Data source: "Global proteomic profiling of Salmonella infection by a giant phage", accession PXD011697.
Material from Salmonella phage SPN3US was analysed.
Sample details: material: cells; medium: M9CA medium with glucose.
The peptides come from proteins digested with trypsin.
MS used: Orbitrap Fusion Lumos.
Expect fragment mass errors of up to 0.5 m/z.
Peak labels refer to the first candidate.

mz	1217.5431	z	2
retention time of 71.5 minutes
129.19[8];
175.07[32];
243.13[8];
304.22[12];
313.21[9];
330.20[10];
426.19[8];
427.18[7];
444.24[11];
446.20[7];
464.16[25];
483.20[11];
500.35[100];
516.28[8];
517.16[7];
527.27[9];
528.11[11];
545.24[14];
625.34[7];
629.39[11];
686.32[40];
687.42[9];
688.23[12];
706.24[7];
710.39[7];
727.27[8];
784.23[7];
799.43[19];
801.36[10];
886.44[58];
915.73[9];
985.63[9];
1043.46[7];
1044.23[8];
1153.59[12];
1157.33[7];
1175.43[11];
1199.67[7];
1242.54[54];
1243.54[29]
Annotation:
175.07,y(1)
304.22,y(2)
313.21,b(3)-NH3
330.20,b(3)
426.19,b(4)-H2O
444.24,b(4)
483.20,y(4)-NH3
500.35,y(4)
527.27,b(5)-H2O
528.11,b(5)-NH3
545.24,b(5)
629.39,y(5)
686.32,y(6)
687.42,y(6) iso1
688.23,b(6)-NH3
799.43,y(7)
801.36,b(7)-NH3
886.44,y(8)
985.63,y(9)
1043.46,b(9)-H2O
1044.23,y(18)-H2O²⁺
1175.43,b(10)-NH3
1242.54,y(11)
1243.54,y(11) iso1
Putative peptide: SNQNTC(cam)IN(deam)QMPC(cam)VSLGEPVER
Match probability: 25%
Other candidates: SNQNTC(cam)INQ(deam)MPC(cam)VSLGEPVER (15%)
The site of the modification is ambiguous.
Measured neutral mass: 2433.072 Da